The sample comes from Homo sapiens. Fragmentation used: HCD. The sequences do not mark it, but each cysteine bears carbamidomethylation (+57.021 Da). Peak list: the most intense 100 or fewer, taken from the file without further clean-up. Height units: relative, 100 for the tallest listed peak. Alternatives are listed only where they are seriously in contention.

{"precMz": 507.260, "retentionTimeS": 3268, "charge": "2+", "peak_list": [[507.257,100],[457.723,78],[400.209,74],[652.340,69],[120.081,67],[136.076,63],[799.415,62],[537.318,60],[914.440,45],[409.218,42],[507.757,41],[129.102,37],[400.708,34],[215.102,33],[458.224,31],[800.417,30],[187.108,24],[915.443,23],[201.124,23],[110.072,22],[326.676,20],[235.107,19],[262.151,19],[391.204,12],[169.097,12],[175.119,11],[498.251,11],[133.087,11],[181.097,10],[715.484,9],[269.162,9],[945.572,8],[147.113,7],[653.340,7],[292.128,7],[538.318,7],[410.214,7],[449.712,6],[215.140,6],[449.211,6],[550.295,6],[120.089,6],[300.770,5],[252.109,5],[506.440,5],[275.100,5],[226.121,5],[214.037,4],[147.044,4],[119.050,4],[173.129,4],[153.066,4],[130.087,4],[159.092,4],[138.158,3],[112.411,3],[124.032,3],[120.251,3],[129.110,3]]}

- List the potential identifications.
  1. VDFDKFSR [good, 90%]

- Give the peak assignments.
  Imm-F at 120.08, y1 at 175.12, a2 at 187.11, b2 at 215.10, internal FS at 235.11, y2 at 262.15, y4^2 at 269.16, y5^2 at 326.68, y3-H2O at 391.20, y6^2 at 400.21, y6^2 M+1 at 400.71, y3 at 409.22, y7-NH3^2 at 449.21, y7-NH3^2 M+1 at 449.71, y7^2 at 457.72, y7^2 M+1 at 458.22, p-H2O^2 at 498.25, p^2 at 507.26, p^2 M+1 at 507.76, y4 at 537.32, y4 M+1 at 538.32, y5 at 652.34, y5 M+1 at 653.34, y6 at 799.42, y6 M+1 at 800.42, y7 at 914.44, y7 M+1 at 915.44

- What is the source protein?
  Synaptotagmin-17 (SYT17, Q9BSW7), residues 279 to 286.

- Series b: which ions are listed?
  b2.